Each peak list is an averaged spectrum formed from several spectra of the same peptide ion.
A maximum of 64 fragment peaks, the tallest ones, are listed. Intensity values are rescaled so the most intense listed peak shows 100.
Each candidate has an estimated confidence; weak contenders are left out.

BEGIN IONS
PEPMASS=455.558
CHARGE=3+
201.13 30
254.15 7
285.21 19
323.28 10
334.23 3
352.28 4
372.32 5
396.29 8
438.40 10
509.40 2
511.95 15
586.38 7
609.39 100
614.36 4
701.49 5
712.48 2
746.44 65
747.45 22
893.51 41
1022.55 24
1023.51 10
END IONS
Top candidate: AASLEFHSAEFR - strong
Calculated monoisotopic mass: 1363.6521 Da | Cleavages seen: 4 of 11
Fragment annotation:
609.39: y5
746.44: y6
893.51: y7
1022.55: y8
511.95: y8^2
438.40: y7-18^2
747.45: y6 13C
1023.51: y8 13C

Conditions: Sample species: Zea mays. Which fragmentation method? HCD. The fragment scans are low resolution (about ±0.5 m/z).